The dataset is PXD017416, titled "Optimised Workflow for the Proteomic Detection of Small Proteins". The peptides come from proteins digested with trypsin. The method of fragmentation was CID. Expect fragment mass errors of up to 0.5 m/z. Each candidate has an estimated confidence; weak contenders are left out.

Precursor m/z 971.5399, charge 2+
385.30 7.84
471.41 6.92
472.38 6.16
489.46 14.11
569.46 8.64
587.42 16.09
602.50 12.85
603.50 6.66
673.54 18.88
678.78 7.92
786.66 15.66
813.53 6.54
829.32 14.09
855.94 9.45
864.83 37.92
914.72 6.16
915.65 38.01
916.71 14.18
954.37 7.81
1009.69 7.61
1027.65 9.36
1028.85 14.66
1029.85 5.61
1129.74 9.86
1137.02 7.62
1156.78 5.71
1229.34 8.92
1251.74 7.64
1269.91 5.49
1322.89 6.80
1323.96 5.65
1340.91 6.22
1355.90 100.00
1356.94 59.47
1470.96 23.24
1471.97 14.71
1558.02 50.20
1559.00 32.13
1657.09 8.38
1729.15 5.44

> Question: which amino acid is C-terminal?
K (lysine).

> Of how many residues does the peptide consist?
A total of 18 residues.

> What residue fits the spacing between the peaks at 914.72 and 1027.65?
A difference of 112.93 is observed; it matches leucine or isoleucine (L/I), residue mass 113.08.

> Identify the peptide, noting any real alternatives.
TIAVSDPETIELAIQTLK
P(correct): 0.99
Runners-up: none

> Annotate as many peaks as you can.
1355.90 [y12] | 1356.94 [y12 M+1] | 1558.02 [y14] | 915.65 [y8] | 864.83 [y16(2+)] | 1559.00 [y14 M+1] | 1470.96 [y13] | 673.54 [y6] | 587.42 [b6] | 786.66 [y7] | 1471.97 [y13 M+1] | 1028.85 [y9] | 916.71 [y8 M+1] | 489.46 [y4] | 829.32 [y15(2+)] | 602.50 [y5] | 1129.74 [y10] | 1027.65 [b10] | 569.46 [b6-H2O] | 1657.09 [y15] | 678.78 [y12(2+)] | 385.30 [b4] | 1251.74 [b12-H2O] | 1009.69 [b10-H2O] | 471.41 [y4-H2O] | 1322.89 [b13-H2O] | 603.50 [y5 M+1] | 813.53 [b8] | 1340.91 [b13] | 914.72 [b9] | 1156.78 [b11] | 1323.96 [b13-H2O M+1] | 1029.85 [y9 M+1] | 1269.91 [b12]

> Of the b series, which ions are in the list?
b4, b6, b8, b9, b10, b11, b12 and b13.

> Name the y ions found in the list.
y4, y5, y6, y7, y8, y9, y10, y12, y13, y14, y15 and y16.

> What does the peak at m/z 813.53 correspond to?
m/z 813.53 is identified as b8, representing the first 8 residues (TIAVSDPE), charge 1+.